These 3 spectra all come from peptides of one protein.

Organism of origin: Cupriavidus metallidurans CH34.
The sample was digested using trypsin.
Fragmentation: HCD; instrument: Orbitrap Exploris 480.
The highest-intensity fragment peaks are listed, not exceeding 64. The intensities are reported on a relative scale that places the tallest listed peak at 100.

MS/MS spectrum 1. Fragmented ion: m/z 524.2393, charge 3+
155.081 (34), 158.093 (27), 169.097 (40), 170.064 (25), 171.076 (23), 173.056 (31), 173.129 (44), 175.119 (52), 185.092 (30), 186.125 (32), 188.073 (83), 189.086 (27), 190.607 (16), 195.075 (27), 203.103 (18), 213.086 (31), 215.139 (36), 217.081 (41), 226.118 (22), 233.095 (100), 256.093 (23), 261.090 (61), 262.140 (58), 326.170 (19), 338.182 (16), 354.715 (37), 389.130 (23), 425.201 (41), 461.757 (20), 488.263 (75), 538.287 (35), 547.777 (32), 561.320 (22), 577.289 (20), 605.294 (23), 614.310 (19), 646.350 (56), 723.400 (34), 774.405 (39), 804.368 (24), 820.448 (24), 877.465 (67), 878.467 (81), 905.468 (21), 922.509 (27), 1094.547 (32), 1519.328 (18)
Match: METDGDAQK(+57.02)LYDK
P(correct): 0.90
Next best: none close
Fragment matches: 233.095 is a2, 261.090 is b2, 262.140 is y2, 389.130 is int TDGD, 425.201 is y3, 461.757 is y7 2+, 538.287 is y4, 547.777 is y9 2+, 605.294 is y10 2+, 723.400 is y5, 905.468 is y7-NH3, 922.509 is y7, 1094.547 is y9

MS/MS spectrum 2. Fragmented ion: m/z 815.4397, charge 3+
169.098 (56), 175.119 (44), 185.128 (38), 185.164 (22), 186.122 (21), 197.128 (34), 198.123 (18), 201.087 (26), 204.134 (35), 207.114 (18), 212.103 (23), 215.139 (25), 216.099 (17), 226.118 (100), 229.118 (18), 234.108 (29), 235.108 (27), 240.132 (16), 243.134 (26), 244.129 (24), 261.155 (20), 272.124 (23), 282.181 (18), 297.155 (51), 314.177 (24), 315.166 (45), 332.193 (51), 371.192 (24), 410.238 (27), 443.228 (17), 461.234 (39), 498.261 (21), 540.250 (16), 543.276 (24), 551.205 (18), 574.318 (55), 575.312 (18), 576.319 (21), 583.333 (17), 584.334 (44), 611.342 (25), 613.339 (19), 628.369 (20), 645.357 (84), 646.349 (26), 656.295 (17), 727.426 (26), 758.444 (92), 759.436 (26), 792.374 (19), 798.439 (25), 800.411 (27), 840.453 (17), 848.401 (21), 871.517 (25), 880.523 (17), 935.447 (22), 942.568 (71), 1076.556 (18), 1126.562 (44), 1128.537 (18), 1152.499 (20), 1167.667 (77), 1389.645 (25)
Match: IKN(+0.98)ATVVSFDNSPQALLALEQGK
P(correct): 0.85
Next best: none close
Fragment matches: 186.122 is y2-H2O, 204.134 is y2, 297.155 is int PQA, 314.177 is y6-H2O 2+, 315.166 is y3-NH3, 332.193 is y3, 371.192 is int LEQ, 410.238 is b4-H2O, 443.228 is y4-H2O, 461.234 is y4, 574.318 is y5, 584.334 is y11 2+, 611.342 is b6-NH3, 628.369 is b6, 645.357 is y6, 727.426 is b7, 758.444 is y7, 871.517 is y8, 942.568 is y9, 1076.556 is b10, 1167.667 is y11

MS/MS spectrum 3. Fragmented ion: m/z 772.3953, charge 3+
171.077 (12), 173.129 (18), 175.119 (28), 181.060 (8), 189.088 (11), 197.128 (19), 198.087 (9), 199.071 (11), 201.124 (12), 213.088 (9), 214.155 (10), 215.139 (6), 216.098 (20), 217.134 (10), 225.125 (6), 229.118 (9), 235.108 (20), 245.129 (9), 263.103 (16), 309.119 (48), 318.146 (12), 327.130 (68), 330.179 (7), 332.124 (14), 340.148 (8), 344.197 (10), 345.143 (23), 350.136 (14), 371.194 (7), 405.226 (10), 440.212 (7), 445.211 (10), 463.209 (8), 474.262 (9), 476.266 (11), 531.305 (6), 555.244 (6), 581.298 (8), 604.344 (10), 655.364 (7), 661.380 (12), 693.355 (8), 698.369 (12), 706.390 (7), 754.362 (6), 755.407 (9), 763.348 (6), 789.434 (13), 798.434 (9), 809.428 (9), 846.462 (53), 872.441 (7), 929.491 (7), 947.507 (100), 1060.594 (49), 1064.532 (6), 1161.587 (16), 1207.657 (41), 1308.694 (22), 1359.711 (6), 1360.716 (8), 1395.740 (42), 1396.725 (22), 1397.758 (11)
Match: ESQIDFSLSTFITGQK(+57.02)AMVR
P(correct): 0.90
Next best: none close
Fragment matches: 173.129 is int SL-CO, 175.119 is y1, 189.088 is a2, 197.128 is int IT-H2O, 198.087 is int SQ-H2O, 199.071 is b2-H2O, 201.124 is int SL, 215.139 is int IT, 216.098 is int SQ, 229.118 is int ID, 235.108 is int FS, 263.103 is int DF, 327.130 is b3-H2O, 332.124 is int DFS-H2O, 345.143 is b3, 350.136 is int DFS, 405.226 is y3, 440.212 is b4-H2O, 474.262 is y8 2+, 476.266 is y4, 555.244 is b5-H2O, 604.344 is y10 2+, 661.380 is y5, 698.369 is y12 2+, 789.434 is y6, 798.434 is y14 2+, 846.462 is y7, 929.491 is y16 2+, 947.507 is y8, 1060.594 is y9, 1207.657 is y10, 1308.694 is y11, 1395.740 is y12

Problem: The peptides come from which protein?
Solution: Amino-acid-binding periplasmic abc transporter protein (Rmet_0690, Q1LQK0).

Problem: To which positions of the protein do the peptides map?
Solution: ESQIDFSLSTFITGQKAMVR (115-134), IKNATVVSFDNSPQALLALEQGK (166-188), METDGDAQKLYDK (247-259).

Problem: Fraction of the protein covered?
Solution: 56 of 282 residues; coverage 20%.